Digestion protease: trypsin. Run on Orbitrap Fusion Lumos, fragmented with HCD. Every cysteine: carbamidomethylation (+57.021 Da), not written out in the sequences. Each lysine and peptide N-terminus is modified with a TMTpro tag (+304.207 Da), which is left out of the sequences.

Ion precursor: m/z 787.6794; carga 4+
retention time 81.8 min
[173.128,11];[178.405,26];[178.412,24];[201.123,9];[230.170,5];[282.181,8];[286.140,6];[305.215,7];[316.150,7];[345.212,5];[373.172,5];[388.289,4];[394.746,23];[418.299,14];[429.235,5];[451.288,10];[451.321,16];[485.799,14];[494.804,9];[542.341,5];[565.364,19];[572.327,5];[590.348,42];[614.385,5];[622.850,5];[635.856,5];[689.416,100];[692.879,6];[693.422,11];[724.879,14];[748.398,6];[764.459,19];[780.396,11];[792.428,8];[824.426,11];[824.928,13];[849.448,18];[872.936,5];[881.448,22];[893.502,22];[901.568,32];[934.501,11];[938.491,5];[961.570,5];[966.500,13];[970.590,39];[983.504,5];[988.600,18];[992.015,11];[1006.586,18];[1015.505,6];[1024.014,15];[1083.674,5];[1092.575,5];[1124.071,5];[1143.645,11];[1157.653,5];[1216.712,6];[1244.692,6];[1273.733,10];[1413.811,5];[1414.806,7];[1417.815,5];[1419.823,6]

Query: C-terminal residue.
K, lysine.

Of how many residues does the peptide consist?
The peptide is 24 residues long.

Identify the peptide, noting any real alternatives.
  IGDVVLSIDGINAQGM(ox)THLEAQNK (confidence 99%)

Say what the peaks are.
y1 at 451.321, y2 at 565.364, y3 at 693.422, y4 at 764.459, y5 at 893.502, y6 at 1006.586, y7 at 1143.645, y7 2+ at 572.327, y8 at 1244.692, y8 2+ at 622.850, y10 2+ at 724.879, y12 2+ at 824.426, y13 2+ at 881.448, y15 2+ at 966.500, y16 2+ at 1024.014, y18 2+ at 1124.071, b1 at 418.299, b3 at 590.348, b4 at 689.416, b6 at 901.568, b7 at 988.600, b9 at 1216.712, b10 at 1273.733, y10-CH4SO 2+ at 692.879, y11-NH3 2+ at 780.396, y12-CH4SO 2+ at 792.428, y13-CH4SO 2+ at 849.448, y13-NH3 2+ at 872.936, y15-CH4SO 2+ at 934.501, y16-CH4SO 2+ at 992.015, y16-NH3 2+ at 1015.505, b7-H2O at 970.590, b8-H2O at 1083.674, LS-CO internal at 173.128, LS internal at 201.123, IDG internal at 286.140, SID internal at 316.150, SIDG internal at 373.172, LSID internal at 429.235, whole tag at 305.215, y12 2+ isotope at 824.928